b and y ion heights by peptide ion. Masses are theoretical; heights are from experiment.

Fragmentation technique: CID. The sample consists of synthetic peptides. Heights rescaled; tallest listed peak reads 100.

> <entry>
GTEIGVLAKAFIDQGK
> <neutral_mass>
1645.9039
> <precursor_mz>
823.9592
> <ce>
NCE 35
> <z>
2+
mass/charge | abundance [%] | label
288.12 | 5 | b3
332.19 | 29 | y3
401.20 | 3 | b4
435.26 | 1 | b9++
447.22 | 24 | y4
458.22 | 5 | b5
489.27 | 1 | y9++
544.31 | 1 | b11++
545.82 | 2 | y10++
557.29 | 14 | b6
560.30 | 20 | y5
595.35 | 8 | y11++
600.85 | 1 | b12++
623.86 | 13 | y12++
658.37 | 2 | b13++
670.38 | 8 | b7
680.40 | 60 | y13++
707.37 | 40 | y6
722.40 | 3 | b14++
741.41 | 21 | b8
744.92 | 10 | y14++
750.91 | 8 | b15++
778.41 | 78 | y7
795.45 | 25 | y15++
869.51 | 6 | b9
906.50 | 55 | y8
940.55 | 33 | b10
977.54 | 100 | y9
1087.61 | 17 | b11
1090.63 | 93 | y10
1189.69 | 20 | y11
1200.70 | 21 | b12
1246.72 | 57 | y12
1315.73 | 70 | b13
1359.80 | 3 | y13
1443.78 | 7 | b14
1488.84 | 1 | y14
1500.81 | 6 | b15

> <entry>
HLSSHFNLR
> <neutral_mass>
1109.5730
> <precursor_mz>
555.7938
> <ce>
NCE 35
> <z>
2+
mass/charge | abundance [%] | label
175.12 | 19 | y1
213.11 | 1 | b4++
251.15 | 46 | b2
275.16 | 4 | y4++
281.64 | 1 | b5++
288.20 | 6 | y2
338.18 | 6 | b3
343.69 | 4 | y5++
355.17 | 22 | b6++
387.21 | 1 | y6++
402.25 | 12 | y3
412.20 | 3 | b7++
425.21 | 20 | b4
430.72 | 6 | y7++
487.26 | 27 | y8++
549.31 | 49 | y4
562.27 | 3 | b5
686.37 | 15 | y5
709.34 | 3 | b6
773.41 | 22 | y6
823.38 | 4 | b7
860.44 | 100 | y7
936.47 | 20 | b8
973.52 | 11 | y8

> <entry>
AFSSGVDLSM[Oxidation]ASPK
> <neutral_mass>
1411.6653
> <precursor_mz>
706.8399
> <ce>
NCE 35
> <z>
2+
mass/charge | abundance [%] | label
219.11 | 4 | b2
244.17 | 20 | y2
306.14 | 5 | b3
331.20 | 25 | y3
375.20 | 6 | y7++
393.18 | 2 | b4
402.23 | 7 | y4
450.20 | 5 | b5
482.24 | 1 | y9++
510.76 | 2 | y10++
549.27 | 38 | b6
549.27 | 38 | y5
554.27 | 4 | y11++
597.79 | 47 | y12++
636.30 | 46 | y6
664.29 | 8 | b7
671.32 | 5 | y13++
749.39 | 21 | y7
777.38 | 14 | b8
864.41 | 100 | b9
864.41 | 100 | y8
963.48 | 19 | y9
1011.45 | 4 | b10
1020.50 | 27 | y10
1082.48 | 20 | b11
1107.54 | 18 | y11
1169.51 | 32 | b12
1194.57 | 18 | y12
1266.57 | 1 | b13
1341.64 | 1 | y13

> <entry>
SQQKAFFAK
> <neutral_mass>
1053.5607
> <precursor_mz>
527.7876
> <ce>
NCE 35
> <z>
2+
mass/charge | abundance [%] | label
147.11 | 1 | y1
216.10 | 47 | b2
218.15 | 20 | y2
272.15 | 1 | b5++
292.17 | 4 | y5++
344.16 | 17 | b3
356.21 | 2 | y6++
365.22 | 29 | y3
419.22 | 5 | b7++
420.24 | 16 | y7++
472.25 | 10 | b4
484.27 | 17 | y8++
512.29 | 56 | y4
543.29 | 16 | b5
583.32 | 89 | y5
690.36 | 21 | b6
711.42 | 77 | y6
837.43 | 22 | b7
839.48 | 100 | y7
908.46 | 39 | b8
967.54 | 1 | y8

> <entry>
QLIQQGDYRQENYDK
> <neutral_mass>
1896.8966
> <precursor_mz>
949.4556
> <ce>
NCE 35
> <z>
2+
mass/charge | abundance [%] | label
355.23 | 7 | b3
425.20 | 4 | y3
476.73 | 1 | y7++
483.29 | 3 | b4
539.25 | 18 | y4
558.26 | 3 | y8++
611.35 | 2 | b5
615.77 | 3 | y9++
615.81 | 3 | b10++
644.28 | 1 | y10++
668.29 | 9 | y5
668.37 | 9 | b6
680.34 | 4 | b11++
708.31 | 3 | y11++
737.36 | 3 | b12++
772.34 | 11 | y12++
783.40 | 19 | b7
796.35 | 6 | y6
818.89 | 6 | b13++
828.88 | 25 | y13++
876.40 | 52 | b14++
885.43 | 50 | y14++
952.45 | 2 | y7
1102.56 | 8 | b9
1115.51 | 100 | y8
1230.54 | 6 | y9
1230.62 | 6 | b10
1287.56 | 21 | y10
1359.67 | 20 | b11
1415.62 | 13 | y11
1473.71 | 6 | b12
1543.68 | 8 | y12
1636.77 | 5 | b13
1656.76 | 3 | y13
1751.80 | 6 | b14
1769.85 | 1 | y14